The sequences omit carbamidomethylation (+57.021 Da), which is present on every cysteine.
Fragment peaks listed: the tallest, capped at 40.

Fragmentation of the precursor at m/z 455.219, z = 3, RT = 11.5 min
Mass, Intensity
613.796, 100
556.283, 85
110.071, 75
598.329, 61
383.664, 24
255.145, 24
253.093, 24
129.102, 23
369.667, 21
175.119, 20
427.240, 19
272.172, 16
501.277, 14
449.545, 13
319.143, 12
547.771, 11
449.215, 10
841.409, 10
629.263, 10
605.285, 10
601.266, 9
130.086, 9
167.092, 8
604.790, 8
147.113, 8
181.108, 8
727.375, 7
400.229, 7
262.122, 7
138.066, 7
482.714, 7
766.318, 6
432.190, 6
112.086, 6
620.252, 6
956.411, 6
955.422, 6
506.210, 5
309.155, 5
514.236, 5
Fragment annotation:
y1 +R 175.119
y2 +P 272.172
y3 +Q 400.229
y4 +T 501.277
y5 +P 598.329
y6 +E 727.375
y7 +N 841.409
y9++ +NR 556.283
y10++ +D 613.796
b2 +HD 253.093
b4++ +NR 262.122
b5++ +N 319.143
b6 +E 766.318
b6++ 383.664
b7++ +P 432.190
b8++ +T 482.714
y2-NH3 255.145
y9-NH3++ 547.771
y10-H2O++ 604.790
y10-NH3++ 605.285
b4-NH3 506.210
b5-NH3 620.252
parent-H2O+++ 449.215
parent-NH3+++ 449.545
internal-NRNE 514.236
H immonium 110.071
R-NH3 immonium 112.086
Interpretation: HDNRNEPTQPR
P(correct): 99%
Mods: none | Monoisotopic mass: 1362.6389 Da | Cleavages seen: 9 of 10 | From protein: PDZ and LIM domain protein 3 (PDLIM3, Q53GG5) | Residues: 238-248 | Protein's organism: Homo sapiens | Observed mass: 1362.635 Da | Residues the ladder does not order: N3-R4

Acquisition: Biological source: Homo sapiens. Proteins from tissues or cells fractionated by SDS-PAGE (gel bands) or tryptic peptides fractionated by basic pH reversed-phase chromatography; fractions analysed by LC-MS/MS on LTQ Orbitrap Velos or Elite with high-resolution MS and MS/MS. Ions fragmented via HCD.